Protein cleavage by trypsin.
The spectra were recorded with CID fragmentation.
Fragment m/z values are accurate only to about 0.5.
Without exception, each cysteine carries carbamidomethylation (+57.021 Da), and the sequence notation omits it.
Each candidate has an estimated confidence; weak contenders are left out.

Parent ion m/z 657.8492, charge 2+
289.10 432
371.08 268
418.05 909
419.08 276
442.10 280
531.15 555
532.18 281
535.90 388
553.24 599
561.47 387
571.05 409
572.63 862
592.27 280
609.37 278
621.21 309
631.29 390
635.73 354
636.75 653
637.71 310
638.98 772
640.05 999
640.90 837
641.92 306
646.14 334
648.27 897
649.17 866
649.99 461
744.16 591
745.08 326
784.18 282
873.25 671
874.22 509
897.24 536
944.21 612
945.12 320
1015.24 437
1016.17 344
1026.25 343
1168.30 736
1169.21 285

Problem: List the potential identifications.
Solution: VAEAAENVLEAAK
Est. probability: 99%

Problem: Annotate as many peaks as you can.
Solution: 418.05 = y4, 572.63 = y11++, 1168.30 = b12, 873.25 = y8, 944.21 = y9, 744.16 = y7, 531.15 = y5, 897.24 = b9, 1015.24 = y10, 289.10 = y3, 571.05 = b6, 1016.17 = y10 13C, 1026.25 = b10, 745.08 = y7 13C, 945.12 = y9 13C, 1169.21 = b12 13C, 784.18 = b8, 442.10 = b5, 419.08 = y4 13C, 371.08 = b4

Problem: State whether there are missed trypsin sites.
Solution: The peptide contains none.

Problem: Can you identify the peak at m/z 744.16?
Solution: m/z 744.16 = y7; the last 7 residues (NVLEAAK), charge 1+.

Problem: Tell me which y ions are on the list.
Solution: y3, y4, y5, y7, y8, y9, y10 and y11.

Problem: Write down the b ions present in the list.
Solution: b4, b5, b6, b8, b9, b10 and b12.